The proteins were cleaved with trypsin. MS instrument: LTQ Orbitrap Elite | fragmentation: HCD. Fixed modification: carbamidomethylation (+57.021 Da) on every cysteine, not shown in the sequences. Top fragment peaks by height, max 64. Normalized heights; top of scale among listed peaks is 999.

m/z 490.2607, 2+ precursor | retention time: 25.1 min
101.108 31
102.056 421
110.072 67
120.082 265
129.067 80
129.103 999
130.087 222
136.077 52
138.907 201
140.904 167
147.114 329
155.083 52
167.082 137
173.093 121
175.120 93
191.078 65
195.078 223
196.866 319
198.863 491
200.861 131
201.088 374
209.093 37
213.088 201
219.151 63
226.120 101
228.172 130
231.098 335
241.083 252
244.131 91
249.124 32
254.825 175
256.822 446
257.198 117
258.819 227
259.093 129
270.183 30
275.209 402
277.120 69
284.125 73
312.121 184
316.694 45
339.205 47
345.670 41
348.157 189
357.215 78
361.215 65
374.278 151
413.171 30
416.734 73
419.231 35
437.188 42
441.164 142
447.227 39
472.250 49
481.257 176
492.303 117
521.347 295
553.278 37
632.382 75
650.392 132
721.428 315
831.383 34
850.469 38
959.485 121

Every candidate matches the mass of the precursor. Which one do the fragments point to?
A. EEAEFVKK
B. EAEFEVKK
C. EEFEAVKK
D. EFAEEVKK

The answer is EEAEFVKK, option A.

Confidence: 99%
Assigned peaks:
  101.11 K immonium
  102.06 a(1)
  120.08 F immonium
  129.10 y(1)-H2O
  130.09 y(1)-NH3
  147.11 y(1)
  231.10 a(2)
  241.08 b(2)-H2O
  257.20 y(2)-H2O
  259.09 b(2)
  275.21 y(2)
  312.12 b(3)-H2O
  316.69 y(5)-H2O^2
  348.16 int(AEF)
  361.22 y(6)^2
  374.28 y(3)
  416.73 y(7)-H2O^2
  441.16 b(4)-H2O
  447.23 int(AEFV)
  481.26 prec-H2O^2
  521.35 y(4)
  632.38 y(5)-H2O
  650.39 y(5)
  721.43 y(6)
  850.47 y(7)